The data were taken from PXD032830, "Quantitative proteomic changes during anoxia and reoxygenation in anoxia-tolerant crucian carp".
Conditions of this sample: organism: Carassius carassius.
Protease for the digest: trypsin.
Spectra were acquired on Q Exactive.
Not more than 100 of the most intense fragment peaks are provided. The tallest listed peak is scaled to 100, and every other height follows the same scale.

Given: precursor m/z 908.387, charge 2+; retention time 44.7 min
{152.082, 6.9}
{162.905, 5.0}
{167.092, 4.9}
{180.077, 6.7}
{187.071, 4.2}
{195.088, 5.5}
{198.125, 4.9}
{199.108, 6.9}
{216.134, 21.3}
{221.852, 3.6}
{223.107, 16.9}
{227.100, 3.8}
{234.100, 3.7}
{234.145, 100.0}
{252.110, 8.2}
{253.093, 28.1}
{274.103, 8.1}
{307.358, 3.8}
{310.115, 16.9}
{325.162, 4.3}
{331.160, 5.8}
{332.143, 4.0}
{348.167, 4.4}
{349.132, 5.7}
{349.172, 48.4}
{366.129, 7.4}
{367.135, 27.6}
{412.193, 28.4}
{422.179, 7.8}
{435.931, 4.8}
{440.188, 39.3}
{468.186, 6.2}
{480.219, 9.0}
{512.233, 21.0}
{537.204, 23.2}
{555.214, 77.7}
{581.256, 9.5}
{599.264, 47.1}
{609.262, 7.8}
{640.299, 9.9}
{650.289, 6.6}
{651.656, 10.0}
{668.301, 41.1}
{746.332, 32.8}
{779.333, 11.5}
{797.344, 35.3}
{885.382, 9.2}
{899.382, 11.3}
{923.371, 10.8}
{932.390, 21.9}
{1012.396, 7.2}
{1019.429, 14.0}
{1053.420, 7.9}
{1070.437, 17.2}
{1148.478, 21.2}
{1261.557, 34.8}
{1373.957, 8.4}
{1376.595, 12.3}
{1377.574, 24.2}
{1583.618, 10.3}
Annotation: y2 at 234.145, y3 at 349.172, y4 at 512.233, y5 at 599.264, y6 at 746.332, y8 at 932.390, y9 at 1019.429, y10 at 1148.478, y11 at 1261.557, y12 at 1376.595, b5 at 440.188, b6 at 555.214, b7 at 668.301, b8 at 797.344, b11 at 1070.437, b12++ at 609.262, y2-H2O at 216.134, y3-H2O at 331.160, y3-NH3 at 332.143, y5-H2O at 581.256, b5-H2O at 422.179, b6-H2O at 537.204, b7-H2O at 650.289, b8-H2O at 779.333, b10-H2O at 923.371, a5 at 412.193, precursor-H2O++ at 899.382, GH-CO internal at 167.092, GE internal at 187.071, GH internal at 195.088, GGH internal at 252.110, HD internal at 253.093, ESG internal at 274.103, GHD internal at 310.115, SYD internal at 366.129, GGHD internal at 367.135
First choice: STGGHDLESGEFSYDSK 99%
Share of listed intensity explained: 82% | Order not shown by the fragments: S1-H5, G10-E11, S16-K17